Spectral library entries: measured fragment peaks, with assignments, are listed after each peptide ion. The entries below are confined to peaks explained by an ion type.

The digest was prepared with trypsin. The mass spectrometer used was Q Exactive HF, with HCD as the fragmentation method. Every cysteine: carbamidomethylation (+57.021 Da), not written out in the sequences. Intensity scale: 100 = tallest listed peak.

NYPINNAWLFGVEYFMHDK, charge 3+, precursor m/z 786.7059
120.081 53 immonium F
129.102 15 y1-H2O
136.076 100 immonium Y
147.112 9 y1
159.092 27 immonium W
250.118 89 a2
278.113 10 b2
300.130 8 int NNA
325.188 11 int PIN
399.198 19 y3
439.228 8 int PINN
476.206 5 y7-H2O 2+
510.267 21 int PINNA
530.237 11 y4
677.307 13 y5
696.346 11 int PINNAW
770.345 7 b7-NH3
840.368 16 y6
969.413 21 y7
1068.482 8 y8
1125.503 36 y9
1272.571 37 y10
1385.653 18 y11
1571.729 14 y12
Confidence in the match: 99%

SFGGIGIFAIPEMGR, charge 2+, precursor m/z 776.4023
120.081 28 immonium F
175.118 16 y1
207.113 35 a2
228.134 10 int GGI
235.105 12 b2
262.119 5 int FGG
285.156 6 int GGIG
321.156 8 a4
331.140 6 b4-H2O
349.151 25 b4
363.180 11 y3
389.217 6 int GIFA
434.240 18 a5
462.237 5 b5
491.260 6 a6
501.241 11 b6-H2O
519.263 7 b6
572.249 13 y5-NH3
589.275 79 y5
614.331 7 b7-H2O
702.354 18 y6
773.396 36 y7
920.464 75 y8
1033.543 18 y9
1090.569 100 y10
1203.645 6 y11
1260.677 5 y12
1317.689 13 y13
Confidence in the match: 99%

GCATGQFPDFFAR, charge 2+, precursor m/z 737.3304
120.081 41 immonium F
133.043 5 immonium C(cam)
158.094 5 y1-NH3
159.076 5 int TG
173.092 12 int AT
175.119 26 y1
185.092 7 int PD-CO
186.087 8 int GQ
190.064 9 a2
213.086 10 int PD
218.059 37 b2
246.156 9 y2
287.136 7 int TGQ
289.096 18 b3
360.153 7 int FPD
390.141 9 b4
393.227 8 y3
540.292 37 y4
638.288 8 y5-NH3
655.320 10 y5
752.371 100 y6
899.440 58 y7
1010.478 6 y8-NH3
1027.495 17 y8
1067.495 7 y9-NH3
1084.519 63 y9
1185.568 41 y10
1256.604 27 y11
Confidence in the match: 99%

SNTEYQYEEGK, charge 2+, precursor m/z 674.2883
129.102 17 y1-H2O
130.086 5 y1-NH3
136.076 21 immonium Y
147.113 12 y1
174.088 12 a2
185.056 18 b2-NH3
186.124 5 y2-H2O
202.082 71 b2
203.105 9 int TE-CO
204.134 39 y2
213.087 12 int TE-H2O
216.098 7 int NT
231.097 17 int TE
285.119 25 b3-H2O
286.100 6 b3-NH3
292.129 18 int YQ
293.113 6 int EY
303.130 21 b3
315.166 20 y3-H2O
333.176 26 y3
403.161 6 int EYQ-H2O
414.161 15 b4-H2O
415.148 9 b4-NH3
421.172 7 int EYQ
422.155 7 int YEE
444.210 14 y4-H2O
455.194 5 int YQY
462.220 25 y4
550.211 6 int QYEE
564.743 10 y9-H2O 2+
584.237 7 int EYQY
621.772 6 y10-H2O 2+
625.283 59 y5
665.290 5 precursor-H2O 2+
735.331 12 y6-H2O
736.317 24 y6-NH3
753.342 36 y6
916.405 100 y7
1027.438 9 y8-H2O
1045.448 42 y8
1146.496 42 y9
Confidence in the match: 99%

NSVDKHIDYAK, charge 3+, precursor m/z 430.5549
129.102 100 y1-H2O
130.086 26 y1-NH3
136.076 18 immonium Y
147.113 41 y1
174.087 12 a2
201.123 4 y2-NH3
202.082 6 b2
218.150 12 y2
373.696 9 y6 2+
381.214 13 y3
437.746 6 y7 2+
495.255 12 y8 2+
496.241 16 y4
544.793 14 y9 2+
588.309 15 y10 2+
609.324 16 y5
746.383 21 y6
Confidence in the match: 99%